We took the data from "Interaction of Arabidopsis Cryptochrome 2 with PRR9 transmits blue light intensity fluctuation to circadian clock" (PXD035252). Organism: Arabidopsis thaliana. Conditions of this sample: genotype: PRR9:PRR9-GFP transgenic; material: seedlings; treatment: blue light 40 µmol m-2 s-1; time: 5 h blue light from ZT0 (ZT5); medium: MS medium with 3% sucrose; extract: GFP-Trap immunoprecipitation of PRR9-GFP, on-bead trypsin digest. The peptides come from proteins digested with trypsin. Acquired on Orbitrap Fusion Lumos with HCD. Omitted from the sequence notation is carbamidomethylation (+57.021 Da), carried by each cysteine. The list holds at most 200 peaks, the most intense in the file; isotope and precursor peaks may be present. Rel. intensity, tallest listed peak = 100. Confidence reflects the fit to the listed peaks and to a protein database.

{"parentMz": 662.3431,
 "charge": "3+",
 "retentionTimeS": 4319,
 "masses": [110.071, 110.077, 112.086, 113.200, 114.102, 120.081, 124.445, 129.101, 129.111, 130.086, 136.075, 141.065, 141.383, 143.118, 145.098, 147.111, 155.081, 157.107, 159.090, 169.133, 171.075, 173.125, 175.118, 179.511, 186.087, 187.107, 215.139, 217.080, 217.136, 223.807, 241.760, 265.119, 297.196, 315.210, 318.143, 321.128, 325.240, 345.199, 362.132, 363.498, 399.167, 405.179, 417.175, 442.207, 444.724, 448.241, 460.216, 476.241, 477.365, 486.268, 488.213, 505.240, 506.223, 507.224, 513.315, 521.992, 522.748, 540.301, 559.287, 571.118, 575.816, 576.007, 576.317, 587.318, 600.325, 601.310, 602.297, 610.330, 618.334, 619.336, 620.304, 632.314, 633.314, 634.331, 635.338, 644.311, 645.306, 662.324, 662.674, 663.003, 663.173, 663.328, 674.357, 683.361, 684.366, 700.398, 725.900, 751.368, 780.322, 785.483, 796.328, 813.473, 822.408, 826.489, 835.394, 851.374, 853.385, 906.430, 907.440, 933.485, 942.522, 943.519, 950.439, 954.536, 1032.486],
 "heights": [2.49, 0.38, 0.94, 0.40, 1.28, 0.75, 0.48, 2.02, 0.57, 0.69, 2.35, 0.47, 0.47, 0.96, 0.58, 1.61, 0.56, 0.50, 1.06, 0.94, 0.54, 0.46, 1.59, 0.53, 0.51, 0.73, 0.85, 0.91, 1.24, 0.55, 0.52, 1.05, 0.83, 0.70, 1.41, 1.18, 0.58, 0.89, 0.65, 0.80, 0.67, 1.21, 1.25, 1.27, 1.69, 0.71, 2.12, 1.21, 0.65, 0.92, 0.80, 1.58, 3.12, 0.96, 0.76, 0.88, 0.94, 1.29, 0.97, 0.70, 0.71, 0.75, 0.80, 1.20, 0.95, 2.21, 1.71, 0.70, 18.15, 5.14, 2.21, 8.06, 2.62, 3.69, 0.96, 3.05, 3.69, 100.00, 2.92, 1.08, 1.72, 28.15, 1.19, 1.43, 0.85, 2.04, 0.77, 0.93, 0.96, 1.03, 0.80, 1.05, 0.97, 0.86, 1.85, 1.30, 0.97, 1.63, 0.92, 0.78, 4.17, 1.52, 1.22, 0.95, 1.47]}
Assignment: RITDTILEHASQICAEK
Posterior probability: 99%
Modified residues: only the fixed ones | Calculated mass: 1984.0048 Da | Error: +1.4 ppm | Matched intensity: 13% | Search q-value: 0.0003 | Order not fixed by the main ion series: R1-D4, S11-Q12, I13-E16
Explained peaks: H immonium (110.071), R-NH3 immonium (112.086), y1-H2O (129.101), a1 (129.111), y1-NH3 (130.086), y1 (147.111), y8-H2O^2 (444.724), b4 (486.268), b9^2 (540.301), b10^2 (575.816), b10^2 M+1 (576.317), b5 (587.318), y5-H2O (602.297), b11-H2O^2 (610.330), y5 (620.304), b12-H2O^2 (674.357), b12^2 (683.361), b6 (700.398), a7 (785.483), b7 (813.473), y7 (835.394), y8 (906.430), y8 M+1 (907.440), b8 (942.522), b8 M+1 (943.519)